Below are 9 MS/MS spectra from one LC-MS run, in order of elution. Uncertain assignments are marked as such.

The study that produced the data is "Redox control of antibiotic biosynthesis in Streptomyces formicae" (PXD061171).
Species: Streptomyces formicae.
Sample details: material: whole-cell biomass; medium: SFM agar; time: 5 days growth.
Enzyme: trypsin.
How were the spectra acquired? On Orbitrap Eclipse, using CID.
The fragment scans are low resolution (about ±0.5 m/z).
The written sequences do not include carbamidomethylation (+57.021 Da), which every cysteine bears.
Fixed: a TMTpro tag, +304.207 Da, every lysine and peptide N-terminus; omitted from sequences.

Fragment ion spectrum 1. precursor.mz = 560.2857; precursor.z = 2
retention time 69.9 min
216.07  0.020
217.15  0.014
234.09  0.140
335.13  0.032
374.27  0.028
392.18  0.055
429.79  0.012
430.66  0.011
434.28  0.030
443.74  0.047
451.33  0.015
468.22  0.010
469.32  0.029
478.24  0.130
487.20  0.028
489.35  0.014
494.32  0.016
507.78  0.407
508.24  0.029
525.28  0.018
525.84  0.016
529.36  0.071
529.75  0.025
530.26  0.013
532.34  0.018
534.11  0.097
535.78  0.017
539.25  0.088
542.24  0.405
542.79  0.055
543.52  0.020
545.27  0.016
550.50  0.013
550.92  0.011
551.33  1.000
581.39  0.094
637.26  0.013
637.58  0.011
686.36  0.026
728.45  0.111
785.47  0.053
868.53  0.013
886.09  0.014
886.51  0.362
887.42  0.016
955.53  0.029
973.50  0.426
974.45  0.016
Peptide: EFFGTSQ - 99%
Monoisotopic mass: 1118.5569 Da
Intensity explained: 61%
Protein match: DNA-directed RNA polymerase subunit beta (rpoB, A0A291QE99)
Order not fixed by the main ion series: none
Fragment ions: {"prec-H2O(2+)": 551.33, "b6": 973.50, "b5": 886.51, "y2": 234.09, "b3": 728.45, "b2": 581.39, "y5": 539.25, "y4": 392.18, "b4": 785.47, "y3": 335.13, "b1": 434.28, "b6-H2O": 955.53, "y4-H2O": 374.27, "y6": 686.36, "y2-H2O": 216.07, "b5 iso1": 887.42, "b6 iso1": 974.45}

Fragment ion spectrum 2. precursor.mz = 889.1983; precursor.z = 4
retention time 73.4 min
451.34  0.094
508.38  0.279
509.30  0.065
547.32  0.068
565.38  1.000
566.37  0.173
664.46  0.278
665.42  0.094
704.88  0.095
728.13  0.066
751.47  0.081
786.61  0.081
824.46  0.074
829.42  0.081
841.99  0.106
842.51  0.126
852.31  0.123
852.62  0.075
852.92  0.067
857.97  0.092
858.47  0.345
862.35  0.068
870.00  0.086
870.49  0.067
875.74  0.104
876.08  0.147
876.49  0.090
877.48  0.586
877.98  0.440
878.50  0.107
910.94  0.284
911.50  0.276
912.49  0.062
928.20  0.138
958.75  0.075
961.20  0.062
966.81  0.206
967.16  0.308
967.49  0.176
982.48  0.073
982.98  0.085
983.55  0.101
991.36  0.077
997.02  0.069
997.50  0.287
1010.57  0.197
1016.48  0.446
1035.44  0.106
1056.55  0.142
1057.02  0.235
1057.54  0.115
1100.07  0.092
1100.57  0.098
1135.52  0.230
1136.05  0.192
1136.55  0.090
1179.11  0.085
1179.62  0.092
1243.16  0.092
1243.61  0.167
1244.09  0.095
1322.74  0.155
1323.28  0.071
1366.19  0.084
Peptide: VIDTGVDDTHPDLAPNFSASQSASCVGGK - 99%
Monoisotopic mass: 3552.7652 Da
Intensity explained: 41%
Protein match: Secreted subtilisin-like protease (KY5_1731, A0A291Q4X0)
Order not fixed by the main ion series: V1-P11, D12-L13
Fragment ions: {"y3": 565.38, "b14(2+)": 877.48, "y2": 508.38, "y4": 664.46, "y6": 911.50, "b17(2+)": 1057.02, "b19(2+)": 1135.52, "y3 iso1": 566.37, "y14(2+)": 852.31, "b13(2+)": 841.99, "y1": 451.34, "y4 iso1": 665.42, "b18(2+)": 1100.07, "b21(2+)": 1243.16, "b20(2+)": 1179.11, "b16(2+)": 982.98, "y5": 824.46, "y7": 982.48, "y3-H2O": 547.32, "b11(2+)": 728.13, "y2 iso1": 509.30, "y6 iso1": 912.49}

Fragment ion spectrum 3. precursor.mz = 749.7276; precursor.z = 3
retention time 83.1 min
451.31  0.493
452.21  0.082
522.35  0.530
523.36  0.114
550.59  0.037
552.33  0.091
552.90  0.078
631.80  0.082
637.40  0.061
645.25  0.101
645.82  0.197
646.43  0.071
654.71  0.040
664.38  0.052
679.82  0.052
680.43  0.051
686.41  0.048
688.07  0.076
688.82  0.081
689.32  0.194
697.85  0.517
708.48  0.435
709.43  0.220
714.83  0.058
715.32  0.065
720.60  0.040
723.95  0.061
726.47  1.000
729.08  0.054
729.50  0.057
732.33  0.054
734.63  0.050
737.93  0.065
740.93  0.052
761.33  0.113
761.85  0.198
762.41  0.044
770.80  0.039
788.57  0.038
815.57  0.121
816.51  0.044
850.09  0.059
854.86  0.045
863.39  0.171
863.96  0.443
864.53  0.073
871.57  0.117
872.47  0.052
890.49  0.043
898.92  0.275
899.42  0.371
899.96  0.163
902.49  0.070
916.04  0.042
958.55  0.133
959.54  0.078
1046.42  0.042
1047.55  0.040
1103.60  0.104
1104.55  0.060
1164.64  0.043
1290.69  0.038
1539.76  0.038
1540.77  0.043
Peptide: GPNLESSGGWSYWAK - 99%
Monoisotopic mass: 2246.1617 Da
Intensity explained: 48%
Protein match: Flagellar hook-length control protein FliK (KY5_7610, A0A291QM47)
Order not fixed by the main ion series: G1-L4, S7-G9
Fragment ions: {"y2": 522.35, "y1": 451.31, "y3": 708.48, "b14(2+)": 899.42, "y3 iso1": 709.43, "b10(2+)": 645.82, "b11(2+)": 689.32, "b13(2+)": 863.39, "y5": 958.55, "b5": 815.57, "y4": 871.57, "y2 iso1": 523.36, "b12-H2O(2+)": 761.33, "b9": 1103.60, "b9(2+)": 552.33, "y1 iso1": 452.21, "y5 iso1": 959.54, "b6": 902.49, "b9 iso1": 1104.55, "b11-H2O(2+)": 679.82, "y4 iso1": 872.47, "y9-H2O(2+)": 664.38, "b4": 686.41, "b5 iso1": 816.51, "b12 iso1": 1540.77, "b12": 1539.76}

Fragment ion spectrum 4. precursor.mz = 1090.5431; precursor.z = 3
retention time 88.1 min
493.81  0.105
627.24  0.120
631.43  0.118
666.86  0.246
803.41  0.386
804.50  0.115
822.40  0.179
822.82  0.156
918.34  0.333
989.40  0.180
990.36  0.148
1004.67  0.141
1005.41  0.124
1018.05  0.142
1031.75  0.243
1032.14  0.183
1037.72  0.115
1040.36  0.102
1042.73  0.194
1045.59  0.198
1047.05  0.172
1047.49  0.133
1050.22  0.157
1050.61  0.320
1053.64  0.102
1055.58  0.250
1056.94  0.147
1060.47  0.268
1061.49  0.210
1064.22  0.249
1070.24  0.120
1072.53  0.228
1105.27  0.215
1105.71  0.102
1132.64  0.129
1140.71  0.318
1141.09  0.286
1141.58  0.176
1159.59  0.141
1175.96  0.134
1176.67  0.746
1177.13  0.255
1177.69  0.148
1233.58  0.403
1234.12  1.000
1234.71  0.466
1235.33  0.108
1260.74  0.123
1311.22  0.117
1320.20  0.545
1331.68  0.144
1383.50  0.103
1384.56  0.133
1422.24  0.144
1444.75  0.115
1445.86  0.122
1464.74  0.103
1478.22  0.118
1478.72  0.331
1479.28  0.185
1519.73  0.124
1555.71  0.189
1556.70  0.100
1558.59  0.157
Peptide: GTGSPQATQQALQALESHVAAN(deam)GDGFLHGT picked at isotope +1 - 75%
Fragment ions: {"b22(2+)": 1234.12, "y8": 803.41, "y9": 918.34, "b27(2+)": 1478.72, "b29(3+)": 1050.61, "b20(2+)": 1140.71, "y11": 1060.47, "b18(2+)": 1055.58, "b28(3+)": 1031.75, "b19(2+)": 1105.27, "y11 iso1": 1061.49, "b13-NH3": 1555.71, "y10": 989.40, "b11 or y26(2+)": 1331.68, "b8": 1004.67, "y12": 1159.59, "b9": 1132.64, "y20(2+)": 1005.41, "b10": 1260.74, "y6": 631.43, "b12": 1444.75, "y8 iso1": 804.50, "y14": 1383.50, "b13-NH3 iso1": 1556.70}

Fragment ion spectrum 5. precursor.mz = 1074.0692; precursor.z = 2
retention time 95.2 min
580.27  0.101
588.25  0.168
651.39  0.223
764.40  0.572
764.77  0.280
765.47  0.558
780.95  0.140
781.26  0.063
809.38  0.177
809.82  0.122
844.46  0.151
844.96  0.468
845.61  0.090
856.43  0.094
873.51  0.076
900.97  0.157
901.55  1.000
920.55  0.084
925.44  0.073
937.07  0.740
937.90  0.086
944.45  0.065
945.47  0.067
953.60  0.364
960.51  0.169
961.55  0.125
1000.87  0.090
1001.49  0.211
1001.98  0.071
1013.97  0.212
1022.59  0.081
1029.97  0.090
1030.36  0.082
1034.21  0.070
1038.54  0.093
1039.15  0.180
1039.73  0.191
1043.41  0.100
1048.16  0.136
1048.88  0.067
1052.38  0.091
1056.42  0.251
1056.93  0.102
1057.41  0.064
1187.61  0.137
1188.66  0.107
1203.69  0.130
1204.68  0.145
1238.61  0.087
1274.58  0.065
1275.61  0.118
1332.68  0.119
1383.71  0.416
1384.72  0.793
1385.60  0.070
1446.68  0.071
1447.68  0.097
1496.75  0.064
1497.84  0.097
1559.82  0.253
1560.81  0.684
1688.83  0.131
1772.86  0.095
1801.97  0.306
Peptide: AGFALPVDQAGDIGAIAEGA - 90%
Monoisotopic mass: 2146.1231 Da
Intensity explained: 22%
Protein match: Probable cytosol aminopeptidase (pepA, A0A291Q6F0)
Order not fixed by the main ion series: A1-F3, P6-V7, D8-Q9, G11-D12, G14-A20
Fragment ions: {"b5": 764.40, "y15": 1383.71, "b13": 1559.82, "b4": 651.39, "b7": 960.51, "y7": 588.25, "y13": 1187.61, "b9": 1203.69, "b7 iso1": 961.55, "y13 iso1": 1188.66, "b3": 580.27, "y10": 873.51, "b12": 1446.68, "b10": 1274.58, "y11": 944.45, "y16": 1496.75}

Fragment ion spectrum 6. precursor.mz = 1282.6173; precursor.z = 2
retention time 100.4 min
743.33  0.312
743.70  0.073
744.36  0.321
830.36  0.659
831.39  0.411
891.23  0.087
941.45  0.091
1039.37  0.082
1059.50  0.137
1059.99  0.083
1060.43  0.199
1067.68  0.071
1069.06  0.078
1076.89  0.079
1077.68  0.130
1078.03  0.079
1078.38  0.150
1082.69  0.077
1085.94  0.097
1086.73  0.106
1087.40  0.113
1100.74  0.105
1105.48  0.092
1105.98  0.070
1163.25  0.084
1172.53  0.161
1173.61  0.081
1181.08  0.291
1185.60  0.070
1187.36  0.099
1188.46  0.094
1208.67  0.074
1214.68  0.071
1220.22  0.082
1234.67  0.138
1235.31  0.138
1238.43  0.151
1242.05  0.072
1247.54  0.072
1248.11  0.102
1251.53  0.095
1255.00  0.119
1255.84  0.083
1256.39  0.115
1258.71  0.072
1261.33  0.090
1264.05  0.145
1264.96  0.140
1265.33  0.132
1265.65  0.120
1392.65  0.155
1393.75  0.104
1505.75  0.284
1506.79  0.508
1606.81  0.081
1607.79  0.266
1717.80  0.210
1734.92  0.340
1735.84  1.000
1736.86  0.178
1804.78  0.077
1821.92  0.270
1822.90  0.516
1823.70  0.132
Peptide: NLFEYEYELTQSPAGANQW - 90%
Monoisotopic mass: 2563.2192 Da
Intensity explained: 32%
Protein match: Catalase-peroxidase (katG, A0A291Q0V3)
Order not fixed by the main ion series: N1-E8, P13-W19
Fragment ions: {"y8": 830.36, "y8 iso1": 831.39, "b11": 1734.92, "y7": 743.33, "b9": 1505.75, "b12": 1821.92, "b11-NH3": 1717.80, "y11": 1172.53, "b8": 1392.65, "y10": 1059.50, "b8 iso1": 1393.75, "y9-NH3": 941.45, "b10": 1606.81, "y11 iso1": 1173.61, "b6-H2O": 1082.69, "b12-NH3": 1804.78}

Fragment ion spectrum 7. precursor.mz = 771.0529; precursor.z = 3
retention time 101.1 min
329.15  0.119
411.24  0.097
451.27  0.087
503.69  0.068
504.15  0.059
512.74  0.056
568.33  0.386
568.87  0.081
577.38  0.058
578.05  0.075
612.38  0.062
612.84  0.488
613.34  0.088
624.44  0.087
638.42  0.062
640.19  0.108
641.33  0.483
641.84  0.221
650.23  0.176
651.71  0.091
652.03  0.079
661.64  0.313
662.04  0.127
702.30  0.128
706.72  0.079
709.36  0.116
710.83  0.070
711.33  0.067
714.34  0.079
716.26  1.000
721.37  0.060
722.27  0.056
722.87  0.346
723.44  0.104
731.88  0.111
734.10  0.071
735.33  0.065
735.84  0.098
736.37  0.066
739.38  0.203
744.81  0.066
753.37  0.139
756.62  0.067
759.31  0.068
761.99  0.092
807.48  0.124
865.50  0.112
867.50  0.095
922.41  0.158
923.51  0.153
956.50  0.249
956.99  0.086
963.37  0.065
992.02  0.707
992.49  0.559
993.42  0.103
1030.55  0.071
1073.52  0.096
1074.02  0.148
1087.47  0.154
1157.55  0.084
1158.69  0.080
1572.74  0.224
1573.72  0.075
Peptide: AGFETLTEAGYQPEIAYF - 90%
Monoisotopic mass: 2310.1381 Da
Intensity explained: 37%
Protein match: Ketol-acid reductoisomerase (NADP(+)) (ilvC, A0A291QG73)
Order not fixed by the main ion series: A1-E4, T5-T7, P13-I15
Fragment ions: {"b16(2+)": 992.02, "b9(2+)": 612.84, "b10(2+)": 641.33, "b11(2+)": 722.87, "b15(2+)": 956.50, "b12": 1572.74, "y6": 739.38, "y9": 1087.47, "b17(2+)": 1074.02, "y2": 329.15, "b4": 709.36, "y7": 867.50, "b12 iso1": 1573.72, "y8": 1030.55, "y6-H2O": 721.37, "b8(2+)": 577.38, "b7(2+)": 512.74}

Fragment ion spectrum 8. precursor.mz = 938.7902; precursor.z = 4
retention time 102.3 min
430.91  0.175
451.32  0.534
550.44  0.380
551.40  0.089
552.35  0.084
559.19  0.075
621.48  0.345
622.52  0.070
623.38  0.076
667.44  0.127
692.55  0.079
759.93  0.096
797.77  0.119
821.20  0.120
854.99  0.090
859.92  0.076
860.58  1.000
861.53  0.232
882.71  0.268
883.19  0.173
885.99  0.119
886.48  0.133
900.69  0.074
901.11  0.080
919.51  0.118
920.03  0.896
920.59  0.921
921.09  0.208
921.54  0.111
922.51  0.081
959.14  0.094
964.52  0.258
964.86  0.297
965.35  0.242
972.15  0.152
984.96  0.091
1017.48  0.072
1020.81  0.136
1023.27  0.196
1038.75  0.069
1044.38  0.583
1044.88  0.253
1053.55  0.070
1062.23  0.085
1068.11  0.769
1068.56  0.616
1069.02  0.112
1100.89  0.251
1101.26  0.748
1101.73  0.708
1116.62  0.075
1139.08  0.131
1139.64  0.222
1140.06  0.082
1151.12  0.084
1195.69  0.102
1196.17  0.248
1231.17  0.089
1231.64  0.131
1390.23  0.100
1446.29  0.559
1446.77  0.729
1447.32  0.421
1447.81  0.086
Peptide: GEPSMDTIASLKPDLIIATTDLPAAAVK picked at isotope +1 - 90%
Monoisotopic mass: 3750.1310 Da
Intensity explained: 33%
Protein match: Ferric hydroxamate ABC transporter, periplasmic substrate binding protein FhuD (KY5_0692c, A0A291Q1U5)
Order not fixed by the main ion series: G1-K12, P13-I16, T19-D21, P23-A24
Fragment ions: {"y6": 860.58, "b12(2+)": 920.03, "b22(2+)": 1446.77, "y1": 451.32, "y2": 550.44, "y3": 621.48, "b17(2+)": 1196.17, "y6 iso1": 861.53, "b16(2+)": 1139.64, "y6(2+)": 430.91, "b18(2+)": 1231.64, "b21(2+)": 1390.23, "y2 iso1": 551.40, "y4": 692.55, "y3 iso1": 622.52}

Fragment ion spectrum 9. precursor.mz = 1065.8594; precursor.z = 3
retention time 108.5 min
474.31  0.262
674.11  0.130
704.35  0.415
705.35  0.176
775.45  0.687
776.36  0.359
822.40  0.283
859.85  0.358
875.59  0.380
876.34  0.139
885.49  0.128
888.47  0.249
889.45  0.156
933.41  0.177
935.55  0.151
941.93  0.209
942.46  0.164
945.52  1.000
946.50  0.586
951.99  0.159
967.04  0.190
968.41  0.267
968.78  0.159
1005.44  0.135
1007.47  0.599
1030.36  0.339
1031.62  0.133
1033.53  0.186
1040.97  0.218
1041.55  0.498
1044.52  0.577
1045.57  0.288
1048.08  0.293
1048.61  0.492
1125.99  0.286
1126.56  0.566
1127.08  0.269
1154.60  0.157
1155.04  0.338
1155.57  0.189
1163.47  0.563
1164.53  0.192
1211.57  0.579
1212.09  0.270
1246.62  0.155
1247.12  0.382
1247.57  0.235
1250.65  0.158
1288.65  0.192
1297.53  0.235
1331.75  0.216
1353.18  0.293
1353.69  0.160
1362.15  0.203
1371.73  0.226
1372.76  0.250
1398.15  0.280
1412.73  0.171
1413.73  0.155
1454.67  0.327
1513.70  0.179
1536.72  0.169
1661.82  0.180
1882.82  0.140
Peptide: IDNDLSATDYTFGFDTAVGIATEAIDR - 90%
Monoisotopic mass: 3194.5580 Da
Intensity explained: 48%
Protein match: Pyrophosphate--fructose 6-phosphate 1-phosphotransferase (pfp, A0A291Q5P3)
Order not fixed by the main ion series: I1-L5, S6-A7, D9-Y10, F12-G13, D15-T16, A24-R27
Fragment ions: {"y9": 945.52, "y7": 775.45, "y9 iso1": 946.50, "b20(2+)": 1211.57, "y10": 1044.52, "y6": 704.35, "b5": 875.59, "y7 iso1": 776.36, "b13(2+)": 859.85, "b19(2+)": 1155.04, "y10 iso1": 1045.57, "b18(2+)": 1125.99, "y4": 474.31, "y8": 888.47, "b22(2+)": 1297.53, "b16(2+)": 1040.97, "y13": 1331.75, "b23(2+)": 1362.15, "b7": 1033.53, "b11": 1513.70, "b14(2+)": 933.41, "y6 iso1": 705.35, "b10": 1412.73, "y8 iso1": 889.45, "b21(2+)": 1246.62, "b10 iso1": 1413.73, "y19(2+)": 1031.62}